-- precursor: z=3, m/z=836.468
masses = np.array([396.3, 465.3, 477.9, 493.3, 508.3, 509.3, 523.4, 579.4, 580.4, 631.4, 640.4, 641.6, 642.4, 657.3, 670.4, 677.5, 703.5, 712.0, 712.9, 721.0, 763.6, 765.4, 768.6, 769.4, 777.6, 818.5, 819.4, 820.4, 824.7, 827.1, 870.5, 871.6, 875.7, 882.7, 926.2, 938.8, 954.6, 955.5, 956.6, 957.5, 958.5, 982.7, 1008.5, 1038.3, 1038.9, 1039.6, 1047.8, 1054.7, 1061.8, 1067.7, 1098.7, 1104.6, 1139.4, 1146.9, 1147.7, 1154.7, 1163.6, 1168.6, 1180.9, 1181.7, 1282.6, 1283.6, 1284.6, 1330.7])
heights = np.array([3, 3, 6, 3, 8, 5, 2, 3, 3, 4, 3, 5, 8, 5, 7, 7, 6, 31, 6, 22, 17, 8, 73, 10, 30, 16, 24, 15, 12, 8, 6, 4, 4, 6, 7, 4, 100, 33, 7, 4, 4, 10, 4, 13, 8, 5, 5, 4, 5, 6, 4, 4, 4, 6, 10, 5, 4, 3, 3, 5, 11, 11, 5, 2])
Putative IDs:
1. LTSELITHIC[Carbamidomethyl]K[Carbamidomethyl]SLPLLENQIK (prob. 0.75)
2. LTSELITH[Carbamidomethyl]IC[Carbamidomethyl]KSLPLLENQIK (prob. 0.10)
From protein: Interferon-induced GTP-binding protein Mx1 (MX1, P20591)
What each peak is (best match): 631.4 -> y5, 657.3 -> b6, 670.4 -> y11(2+), 677.5 -> b11(2+), 712.0 -> b12-H2O(2+), 721.0 -> b12(2+), 768.6 -> b13-H2O(2+), 777.6 -> b13(2+), 875.7 -> y14(2+), 882.7 -> b15(2+), 926.2 -> y15(2+), 954.6 -> y8, 955.5 -> y8 13C, 982.7 -> y16(2+), 1008.5 -> b9, 1067.7 -> y9, 1154.7 -> y10, 1168.6 -> b10

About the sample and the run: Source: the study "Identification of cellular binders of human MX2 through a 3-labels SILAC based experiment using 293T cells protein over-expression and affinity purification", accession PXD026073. The sample is from Homo sapiens. Experimental condition: strain: 293T; material: cell lysate; extract: streptavidin affinity purification. Proteins were subjected to digestion with trypsin. Mass spectrometer used: LTQ Orbitrap Velos. The fragment scans are low resolution (about ±0.5 m/z).